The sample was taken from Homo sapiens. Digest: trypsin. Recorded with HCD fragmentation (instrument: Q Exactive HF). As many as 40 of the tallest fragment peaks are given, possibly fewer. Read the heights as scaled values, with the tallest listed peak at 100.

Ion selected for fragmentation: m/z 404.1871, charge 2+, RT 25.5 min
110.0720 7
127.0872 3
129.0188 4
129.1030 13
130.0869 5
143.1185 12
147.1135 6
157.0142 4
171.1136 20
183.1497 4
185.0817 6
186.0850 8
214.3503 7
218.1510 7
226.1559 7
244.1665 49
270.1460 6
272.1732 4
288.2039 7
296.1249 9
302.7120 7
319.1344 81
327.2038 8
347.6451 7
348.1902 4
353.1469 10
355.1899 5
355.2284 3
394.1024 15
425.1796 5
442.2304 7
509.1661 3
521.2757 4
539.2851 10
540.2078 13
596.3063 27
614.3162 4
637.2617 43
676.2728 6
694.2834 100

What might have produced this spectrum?
LGPDT[+79.9663]PK
Confidence: 99%

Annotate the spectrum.
129.1030 → y1-H2O+
130.0869 → y1-NH3+
143.1185 → a2+
147.1135 → y1+
171.1136 → b2+
226.1559 → y2-H2O+
244.1665 → y2+
270.1460 → y5-H3PO4++
319.1344 → y5++
327.2038 → y3-H3PO4+
347.6451 → y6++
394.1024 → int. PDT[+79.9663]
425.1796 → y3+
442.2304 → y4-H3PO4+
539.2851 → y5-H3PO4+
540.2078 → y4+
596.3063 → y6-H3PO4+
637.2617 → y5+
676.2728 → y6-H2O+
694.2834 → y6+

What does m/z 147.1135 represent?
Peak at m/z 147.1135, assigned y1+: the last residue (K), charge 1+.

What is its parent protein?
Hamartin (TSC1, Q92574), residues 543 to 549.